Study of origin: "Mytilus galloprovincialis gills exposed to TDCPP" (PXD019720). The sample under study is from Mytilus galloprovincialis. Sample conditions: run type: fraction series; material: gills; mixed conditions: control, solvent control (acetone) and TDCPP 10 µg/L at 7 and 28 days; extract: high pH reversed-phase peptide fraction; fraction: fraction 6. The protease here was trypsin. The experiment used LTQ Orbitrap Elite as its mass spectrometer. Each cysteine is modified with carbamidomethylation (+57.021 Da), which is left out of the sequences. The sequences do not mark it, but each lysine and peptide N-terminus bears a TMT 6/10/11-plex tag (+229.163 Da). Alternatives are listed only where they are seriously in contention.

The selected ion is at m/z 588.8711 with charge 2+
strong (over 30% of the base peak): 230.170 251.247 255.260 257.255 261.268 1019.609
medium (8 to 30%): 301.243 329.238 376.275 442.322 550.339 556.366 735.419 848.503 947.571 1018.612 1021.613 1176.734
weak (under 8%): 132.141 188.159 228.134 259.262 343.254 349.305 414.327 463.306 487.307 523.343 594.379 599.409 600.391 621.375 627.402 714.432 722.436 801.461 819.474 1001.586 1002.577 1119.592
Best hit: VINASSK
Confidence in the match: 98%
Molecular formula: C46[13C]8H95N11[15N]2O15
Theoretical neutral mass: 1175.7280 Da
Precursor error: -0.3 ppm
Observed mass: 1175.728 Da
Residues the ladder does not order: none
Fragment annotation: 230.170 intact tag, 301.243 a1, 329.238 b1, 376.275 y1, 414.327 a2, 442.322 b2, 463.306 y2, 550.339 y3, 556.366 b3, 599.409 a4, 621.375 y4, 627.402 b4, 714.432 b5, 735.419 y5, 801.461 b6, 848.503 y6, 1176.734 precursor